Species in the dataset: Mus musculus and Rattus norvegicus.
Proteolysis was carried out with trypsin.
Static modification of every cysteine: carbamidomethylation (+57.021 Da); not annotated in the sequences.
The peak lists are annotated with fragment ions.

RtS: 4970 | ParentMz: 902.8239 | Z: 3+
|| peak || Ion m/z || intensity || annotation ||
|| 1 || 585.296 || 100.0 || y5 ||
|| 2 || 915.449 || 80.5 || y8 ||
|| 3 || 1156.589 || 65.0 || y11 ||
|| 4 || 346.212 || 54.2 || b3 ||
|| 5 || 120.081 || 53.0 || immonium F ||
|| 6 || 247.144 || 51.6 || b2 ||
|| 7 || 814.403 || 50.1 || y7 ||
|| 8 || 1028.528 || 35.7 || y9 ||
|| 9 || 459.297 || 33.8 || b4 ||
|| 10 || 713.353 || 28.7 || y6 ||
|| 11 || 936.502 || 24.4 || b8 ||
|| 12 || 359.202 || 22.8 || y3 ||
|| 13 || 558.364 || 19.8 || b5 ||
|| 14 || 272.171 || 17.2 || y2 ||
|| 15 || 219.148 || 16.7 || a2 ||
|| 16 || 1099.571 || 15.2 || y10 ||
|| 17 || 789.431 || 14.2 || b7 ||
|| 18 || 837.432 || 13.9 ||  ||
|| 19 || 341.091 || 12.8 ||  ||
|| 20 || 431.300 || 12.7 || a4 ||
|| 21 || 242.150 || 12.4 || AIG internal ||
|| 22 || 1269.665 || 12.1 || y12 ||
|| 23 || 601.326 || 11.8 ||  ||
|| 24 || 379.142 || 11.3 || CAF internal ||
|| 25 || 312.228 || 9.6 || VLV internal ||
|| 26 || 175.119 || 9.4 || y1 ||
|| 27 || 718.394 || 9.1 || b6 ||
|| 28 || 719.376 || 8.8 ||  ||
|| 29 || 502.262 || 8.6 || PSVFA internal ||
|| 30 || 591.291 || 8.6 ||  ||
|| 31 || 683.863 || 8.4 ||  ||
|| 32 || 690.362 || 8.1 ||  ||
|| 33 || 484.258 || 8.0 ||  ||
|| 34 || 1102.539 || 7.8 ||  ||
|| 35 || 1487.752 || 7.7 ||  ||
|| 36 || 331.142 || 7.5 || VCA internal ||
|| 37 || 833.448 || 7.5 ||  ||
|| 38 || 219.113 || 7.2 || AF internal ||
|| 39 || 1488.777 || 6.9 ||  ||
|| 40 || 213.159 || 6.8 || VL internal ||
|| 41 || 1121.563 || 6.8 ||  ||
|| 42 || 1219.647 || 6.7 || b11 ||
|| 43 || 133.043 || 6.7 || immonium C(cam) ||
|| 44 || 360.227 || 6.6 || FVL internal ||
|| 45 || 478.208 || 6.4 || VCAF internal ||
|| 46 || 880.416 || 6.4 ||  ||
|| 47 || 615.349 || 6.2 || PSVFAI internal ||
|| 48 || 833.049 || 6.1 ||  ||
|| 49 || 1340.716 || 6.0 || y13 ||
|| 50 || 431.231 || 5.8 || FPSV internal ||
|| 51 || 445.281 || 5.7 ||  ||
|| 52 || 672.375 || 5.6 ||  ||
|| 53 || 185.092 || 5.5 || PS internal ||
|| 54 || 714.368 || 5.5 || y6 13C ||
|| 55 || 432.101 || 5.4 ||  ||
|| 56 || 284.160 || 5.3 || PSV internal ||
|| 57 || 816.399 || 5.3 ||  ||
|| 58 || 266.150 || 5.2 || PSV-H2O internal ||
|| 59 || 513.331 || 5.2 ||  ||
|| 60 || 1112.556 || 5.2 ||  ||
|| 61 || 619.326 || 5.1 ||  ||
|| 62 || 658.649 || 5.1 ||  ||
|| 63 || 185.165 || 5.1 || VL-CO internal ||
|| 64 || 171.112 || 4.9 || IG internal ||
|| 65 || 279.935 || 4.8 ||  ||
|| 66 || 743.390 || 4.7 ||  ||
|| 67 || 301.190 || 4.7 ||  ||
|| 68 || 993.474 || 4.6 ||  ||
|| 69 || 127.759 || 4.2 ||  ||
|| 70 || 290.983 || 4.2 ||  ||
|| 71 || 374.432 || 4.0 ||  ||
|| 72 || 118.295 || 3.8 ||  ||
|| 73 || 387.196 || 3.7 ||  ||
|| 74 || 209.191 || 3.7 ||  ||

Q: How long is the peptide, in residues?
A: The peptide is 25 residues long.

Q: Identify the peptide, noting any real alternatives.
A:
* VFVLVCAFPSVFAIGALTTQPESPR, probability 90%